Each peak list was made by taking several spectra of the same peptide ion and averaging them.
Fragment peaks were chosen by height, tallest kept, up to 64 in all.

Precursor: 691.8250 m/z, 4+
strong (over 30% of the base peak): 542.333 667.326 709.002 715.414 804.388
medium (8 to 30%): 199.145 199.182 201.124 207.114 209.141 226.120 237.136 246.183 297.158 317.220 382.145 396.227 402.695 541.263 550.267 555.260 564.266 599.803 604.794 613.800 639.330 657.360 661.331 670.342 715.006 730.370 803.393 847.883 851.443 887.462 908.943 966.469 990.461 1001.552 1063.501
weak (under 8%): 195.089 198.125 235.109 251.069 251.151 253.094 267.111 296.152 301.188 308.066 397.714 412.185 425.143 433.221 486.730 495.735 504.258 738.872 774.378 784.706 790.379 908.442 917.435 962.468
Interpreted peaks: 246.183: y(2), 317.220: y(3), 542.333: y(5), 657.360: y(6), 397.714: y(7)^2+, 851.443: y(8), 966.469: y(9), 433.221: b(3), 504.258: b(4), 667.326: b(5), 804.388: b(6), 402.695: b(6)^2+, 990.461: b(7), 495.735: b(7)^2+, 564.266: b(8)^2+, 613.800: b(9)^2+, 670.342: b(10)^2+, 486.730: b(7)-H2O^2+, 555.260: b(8)-H2O^2+, 661.331: b(10)-H2O^2+, 639.330: a(5), 962.468: a(7), 195.089: int. GH, 198.125: int. PQ-CO, 207.114: int. AY-CO, 209.141: int. HV-CO, 226.120: int. PQ, 235.109: int. AY, 237.136: int. HV, 253.094: int. HD, 297.158: int. PQA, 396.227: int. PQAV, 412.185: int. DPQA, 425.143: int. DGHD
Best match: RFEAYHWHVIH[Phospho]EIDGHDPQAVK (firm)
Molecular formula: C123H175N36O36P
Calculated monoisotopic mass: 2763.2707 Da
Explained intensity: 62%
Cleavages seen: 15 of 21
Species: Escherichia coli

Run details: Material from Escherichia coli was analysed. Ion dissociation was performed by HCD.